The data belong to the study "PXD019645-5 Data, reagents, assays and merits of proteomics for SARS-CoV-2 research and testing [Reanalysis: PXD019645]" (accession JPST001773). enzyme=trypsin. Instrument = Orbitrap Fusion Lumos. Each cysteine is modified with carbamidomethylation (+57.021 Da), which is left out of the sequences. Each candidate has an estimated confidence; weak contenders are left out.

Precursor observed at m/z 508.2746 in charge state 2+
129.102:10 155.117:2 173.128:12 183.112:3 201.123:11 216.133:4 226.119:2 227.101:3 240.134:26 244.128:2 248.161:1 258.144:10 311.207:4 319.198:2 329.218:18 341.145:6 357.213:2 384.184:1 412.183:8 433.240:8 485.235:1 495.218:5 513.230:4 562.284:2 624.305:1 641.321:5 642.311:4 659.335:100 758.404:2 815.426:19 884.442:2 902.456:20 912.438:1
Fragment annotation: 248.161 y_2 +TK | 319.198 y_3 +A | 433.240 y_4 +N | 562.284 y_5 +E | 659.335 y_6 +P | 758.404 y_7 +V | 815.426 y_8 +G | 902.456 y_9 +S | 201.123 b_2 +LS | 258.144 b_3 +G | 357.213 b_4 +V | 129.102 y_1-18 | 641.321 y_6-18 | 642.311 y_6-17 | 884.442 y_9-18 | 183.112 b_2-18 | 240.134 b_3-18 | 173.128 a_2 | 329.218 a_4 | 226.119 internal SGV-18 | 227.101 internal PE | 244.128 internal SGV | 341.145 internal PEN | 412.183 internal PENA | 513.230 internal PENAT
Peptide call: LSGVPENATK
Certainty: high, 99%
PTMs: none | Chemical formula: C43H74N12O16 | Precursor mass error: +0.1 ppm | Bond coverage: 8 of 9 | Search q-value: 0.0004 | Measured neutral mass: 1014.535 Da